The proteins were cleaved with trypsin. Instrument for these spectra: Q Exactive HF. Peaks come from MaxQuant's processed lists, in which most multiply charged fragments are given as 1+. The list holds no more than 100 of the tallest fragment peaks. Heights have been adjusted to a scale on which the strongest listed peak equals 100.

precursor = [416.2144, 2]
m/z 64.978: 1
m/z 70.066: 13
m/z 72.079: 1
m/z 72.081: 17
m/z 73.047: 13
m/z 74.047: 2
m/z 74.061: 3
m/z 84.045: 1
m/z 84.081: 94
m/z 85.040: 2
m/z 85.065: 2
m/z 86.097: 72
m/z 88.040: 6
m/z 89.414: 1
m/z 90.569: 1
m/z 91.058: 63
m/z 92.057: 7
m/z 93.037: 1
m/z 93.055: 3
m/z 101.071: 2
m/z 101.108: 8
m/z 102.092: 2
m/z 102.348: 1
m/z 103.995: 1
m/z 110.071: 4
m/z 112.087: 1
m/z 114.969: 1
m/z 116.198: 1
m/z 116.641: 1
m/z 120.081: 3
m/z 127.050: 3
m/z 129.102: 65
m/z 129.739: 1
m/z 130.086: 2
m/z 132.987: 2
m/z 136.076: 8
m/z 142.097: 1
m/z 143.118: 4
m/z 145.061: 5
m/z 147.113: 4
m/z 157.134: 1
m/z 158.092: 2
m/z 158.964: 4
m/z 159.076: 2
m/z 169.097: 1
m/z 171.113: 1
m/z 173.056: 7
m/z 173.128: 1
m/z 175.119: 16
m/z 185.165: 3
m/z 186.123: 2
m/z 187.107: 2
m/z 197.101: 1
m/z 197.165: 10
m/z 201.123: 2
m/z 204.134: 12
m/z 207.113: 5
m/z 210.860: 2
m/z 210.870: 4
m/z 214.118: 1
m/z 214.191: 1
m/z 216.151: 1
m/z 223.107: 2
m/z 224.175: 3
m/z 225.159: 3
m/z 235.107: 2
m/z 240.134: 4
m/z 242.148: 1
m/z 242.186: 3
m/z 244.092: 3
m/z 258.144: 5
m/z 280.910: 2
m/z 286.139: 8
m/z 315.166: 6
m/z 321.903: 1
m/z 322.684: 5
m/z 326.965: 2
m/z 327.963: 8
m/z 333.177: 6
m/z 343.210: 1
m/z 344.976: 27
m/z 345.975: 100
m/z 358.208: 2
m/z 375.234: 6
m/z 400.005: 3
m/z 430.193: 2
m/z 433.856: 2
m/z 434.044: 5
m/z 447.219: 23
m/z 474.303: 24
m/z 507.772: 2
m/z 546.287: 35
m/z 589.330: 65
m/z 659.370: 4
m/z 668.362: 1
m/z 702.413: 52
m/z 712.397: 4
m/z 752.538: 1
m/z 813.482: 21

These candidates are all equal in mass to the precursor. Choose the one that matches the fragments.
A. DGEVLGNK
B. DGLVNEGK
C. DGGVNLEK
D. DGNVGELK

The answer is DGLVNEGK, option B.

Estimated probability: 99%
Matched peaks: imm(V) (72.081), imm(E-H2O) (84.045), imm(K-NH3) (84.081), imm(L/I) (86.097), a1 (88.040), imm(K) (101.108), y1-H2O (129.102), y1-NH3 (130.086), a2 (145.061), y1 (147.113), b2 (173.056), y2-H2O (186.123), y2-NH3 (187.107), y2 (204.134), a3 (258.144), b3 (286.139), y3-H2O (315.166), y3 (333.177), y4-NH3 (430.193), y4 (447.219), y5 (546.287), y6 (659.370)